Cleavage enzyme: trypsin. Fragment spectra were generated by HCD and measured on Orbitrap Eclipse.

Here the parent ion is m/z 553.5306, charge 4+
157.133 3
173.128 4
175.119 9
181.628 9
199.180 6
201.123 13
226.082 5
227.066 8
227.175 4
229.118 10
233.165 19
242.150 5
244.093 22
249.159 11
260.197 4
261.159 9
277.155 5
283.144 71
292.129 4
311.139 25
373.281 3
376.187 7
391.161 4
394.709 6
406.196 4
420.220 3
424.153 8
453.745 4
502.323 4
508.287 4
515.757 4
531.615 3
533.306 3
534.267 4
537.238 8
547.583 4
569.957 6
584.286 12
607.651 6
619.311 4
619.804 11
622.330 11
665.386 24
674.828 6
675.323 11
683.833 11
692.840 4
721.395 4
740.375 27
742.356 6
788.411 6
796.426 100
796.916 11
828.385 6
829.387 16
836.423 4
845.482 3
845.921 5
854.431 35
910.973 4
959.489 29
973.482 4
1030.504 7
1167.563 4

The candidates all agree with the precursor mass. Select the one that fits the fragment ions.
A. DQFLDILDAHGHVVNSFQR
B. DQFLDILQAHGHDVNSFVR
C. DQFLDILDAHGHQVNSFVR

B

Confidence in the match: almost certain
Peak assignments:
854.43 → y15(2+)
740.38 → y13(2+)
244.09 → b2
584.29 → y10(2+)
683.83 → y12(2+)
796.92 → y14(2+)
622.33 → y5
675.32 → y12-17(2+)
175.12 → y1
227.07 → b2-17
376.19 → internal-FLD
1030.50 → y9
607.65 → y16(3+)
569.96 → y15(3+)
788.41 → y14-17(2+)
674.83 → y12-18(2+)
226.08 → b2-18
845.92 → y15-17(2+)
910.97 → y16(2+)
1167.56 → y10
721.40 → y6
391.16 → b3
515.76 → y9(2+)
508.29 → y4
836.42 → y7
531.62 → y14(3+)